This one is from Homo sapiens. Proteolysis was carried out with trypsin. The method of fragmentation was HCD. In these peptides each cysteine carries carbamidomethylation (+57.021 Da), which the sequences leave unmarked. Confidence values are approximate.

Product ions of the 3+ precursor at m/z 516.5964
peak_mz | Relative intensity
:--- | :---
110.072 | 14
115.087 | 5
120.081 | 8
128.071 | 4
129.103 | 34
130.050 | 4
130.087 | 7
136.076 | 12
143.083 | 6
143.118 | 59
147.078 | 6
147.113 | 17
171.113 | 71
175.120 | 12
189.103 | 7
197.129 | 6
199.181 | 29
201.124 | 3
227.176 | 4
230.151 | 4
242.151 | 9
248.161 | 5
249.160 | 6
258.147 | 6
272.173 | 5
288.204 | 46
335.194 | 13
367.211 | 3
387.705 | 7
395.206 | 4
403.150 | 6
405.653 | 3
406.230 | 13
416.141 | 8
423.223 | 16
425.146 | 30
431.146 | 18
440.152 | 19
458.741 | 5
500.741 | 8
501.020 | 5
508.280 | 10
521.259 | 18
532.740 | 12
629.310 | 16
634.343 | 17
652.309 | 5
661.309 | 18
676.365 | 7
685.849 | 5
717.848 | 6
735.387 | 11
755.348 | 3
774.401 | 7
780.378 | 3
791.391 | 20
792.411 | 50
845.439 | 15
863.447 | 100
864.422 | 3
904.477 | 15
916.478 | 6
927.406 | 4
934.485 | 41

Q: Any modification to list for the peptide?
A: Yes, this peptide has oxidation on M7.

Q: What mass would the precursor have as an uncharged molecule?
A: It comes to 1546.767 Da, via (m/z − 1.00728) × 3.

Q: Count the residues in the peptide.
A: Peptide length = 14 residues.

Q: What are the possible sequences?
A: IISGIHM(+15.99)QTSESTK
ID confidence: almost certain

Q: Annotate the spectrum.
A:
- y1+ +K, 147.11
- y2+ +T, 248.16
- y3+ +S, 335.19
- y6+ +TSE, 652.31
- y7+ +Q, 780.38
- y8+ +M(+15.99), 927.41
- y9++ +H, 532.74
- y12++ +SGI, 661.31
- y13++ +I, 717.85
- b2+ +II, 227.18
- y1-H2O+, 129.10
- y1-NH3+, 130.09
- y2-H2O+, 230.15
- y9-CH4SO++, 500.74
- y12-CH4SO++, 629.31
- y13-CH4SO++, 685.85
- a2+, 199.18
- immonium H, 110.07
Likely interfering peptide: VAAGTLDASTK [z=2] - b2+ 171.11, b3+ 242.15, y4+ 406.23, y5+ 521.26, y6+ 634.34, y7+ 735.39, y8+ 792.41, y9+ 863.45, y10+ 934.49